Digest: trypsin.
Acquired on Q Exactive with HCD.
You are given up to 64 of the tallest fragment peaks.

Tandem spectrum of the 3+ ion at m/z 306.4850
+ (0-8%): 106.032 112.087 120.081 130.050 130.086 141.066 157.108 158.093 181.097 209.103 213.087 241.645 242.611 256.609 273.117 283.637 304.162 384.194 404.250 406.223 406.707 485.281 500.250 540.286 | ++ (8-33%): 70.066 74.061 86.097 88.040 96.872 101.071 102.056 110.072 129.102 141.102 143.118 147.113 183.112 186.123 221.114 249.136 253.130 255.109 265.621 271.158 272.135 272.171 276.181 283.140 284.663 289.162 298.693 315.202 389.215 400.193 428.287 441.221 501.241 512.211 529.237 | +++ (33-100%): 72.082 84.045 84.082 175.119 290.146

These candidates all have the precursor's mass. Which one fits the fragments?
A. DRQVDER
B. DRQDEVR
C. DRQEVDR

Candidate C. Tally of matched b and y ions: 4 for A, 3 for B and 6 for C.

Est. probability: 0.95
Interpreted peaks: 290.146 -> y2, 72.082 -> imm. V, 175.119 -> y1, 84.045 -> imm. E-H2O, 88.040 -> a1, 102.056 -> imm. E, 389.215 -> y3, 272.135 -> b2, 101.071 -> imm. Q, 529.237 -> b4, 400.193 -> b3, 255.109 -> b2-NH3, 512.211 -> b4-NH3, 501.241 -> a4, 273.117 -> y2-NH3, 500.250 -> y4-H2O, 158.093 -> y1-NH3, 112.087 -> imm. R-NH3, 256.609 -> b4-NH3²⁺, 157.108 -> y1-H2O